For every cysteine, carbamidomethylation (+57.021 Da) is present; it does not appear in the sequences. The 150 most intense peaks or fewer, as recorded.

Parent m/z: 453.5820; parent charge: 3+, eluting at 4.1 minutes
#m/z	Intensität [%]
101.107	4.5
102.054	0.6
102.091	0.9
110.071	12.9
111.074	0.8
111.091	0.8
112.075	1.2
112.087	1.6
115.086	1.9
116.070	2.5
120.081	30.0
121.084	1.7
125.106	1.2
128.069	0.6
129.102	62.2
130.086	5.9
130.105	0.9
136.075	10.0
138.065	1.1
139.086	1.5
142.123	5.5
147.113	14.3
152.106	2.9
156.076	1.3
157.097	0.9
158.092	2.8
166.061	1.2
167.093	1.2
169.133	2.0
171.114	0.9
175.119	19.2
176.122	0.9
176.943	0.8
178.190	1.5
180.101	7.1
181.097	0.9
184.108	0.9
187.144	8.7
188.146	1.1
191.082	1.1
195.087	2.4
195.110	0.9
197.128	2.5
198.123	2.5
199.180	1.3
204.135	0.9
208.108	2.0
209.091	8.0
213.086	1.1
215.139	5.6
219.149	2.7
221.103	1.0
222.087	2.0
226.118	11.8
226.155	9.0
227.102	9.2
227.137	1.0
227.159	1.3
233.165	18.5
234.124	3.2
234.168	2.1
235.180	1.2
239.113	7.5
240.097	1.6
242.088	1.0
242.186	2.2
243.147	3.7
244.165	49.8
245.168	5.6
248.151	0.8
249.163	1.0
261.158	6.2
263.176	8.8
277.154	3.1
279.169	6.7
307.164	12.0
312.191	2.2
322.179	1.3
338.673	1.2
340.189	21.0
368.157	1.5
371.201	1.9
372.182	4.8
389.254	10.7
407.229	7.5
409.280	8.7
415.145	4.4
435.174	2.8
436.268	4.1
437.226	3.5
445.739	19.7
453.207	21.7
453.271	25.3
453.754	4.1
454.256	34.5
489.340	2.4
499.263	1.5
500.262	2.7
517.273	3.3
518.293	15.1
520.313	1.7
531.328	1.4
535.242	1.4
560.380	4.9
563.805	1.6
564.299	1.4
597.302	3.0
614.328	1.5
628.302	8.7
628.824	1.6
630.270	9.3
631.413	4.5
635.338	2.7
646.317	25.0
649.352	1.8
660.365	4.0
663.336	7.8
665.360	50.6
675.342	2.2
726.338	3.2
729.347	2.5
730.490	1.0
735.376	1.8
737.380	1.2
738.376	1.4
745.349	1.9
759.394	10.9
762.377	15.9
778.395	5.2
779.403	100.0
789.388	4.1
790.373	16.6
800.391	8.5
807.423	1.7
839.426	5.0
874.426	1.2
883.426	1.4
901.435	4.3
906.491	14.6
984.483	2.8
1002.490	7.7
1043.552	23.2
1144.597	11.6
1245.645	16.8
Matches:
#1 LTTHKEELYPK [firm]
PTMs: none | Chemical formula: C62H99N15O19 | Error: +0.0 ppm | Backbone bonds with an ion: 10 of 10 | Order taken from the database: none
Peak annotations: 147.113 -> y1; 244.165 -> y2; 407.229 -> y3; 520.313 -> y4; 649.352 -> y5; 778.395 -> y6; 906.491 -> y7; 1043.552 -> y8; 1144.597 -> y9; 1245.645 -> y10; 215.139 -> b2; 839.426 -> b7; 129.102 -> y1-H2O; 130.086 -> y1-NH3; 226.155 -> y2-H2O; 227.137 -> y2-NH3; 614.328 -> y10-H2O++; 197.128 -> b2-H2O; 187.144 -> a2; 535.242 -> internal EELY; 101.107 -> imm K; 102.054 -> imm E; 110.071 -> imm H; 136.075 -> imm Y; 111.074 -> imm H 13C; 130.105 -> y1-H2O 13C; 188.146 -> a2 13C; 227.159 -> y2-H2O 13C; 245.168 -> y2 13C

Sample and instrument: Protease for the digest: trypsin. The mass spectrometer was Orbitrap Fusion Lumos.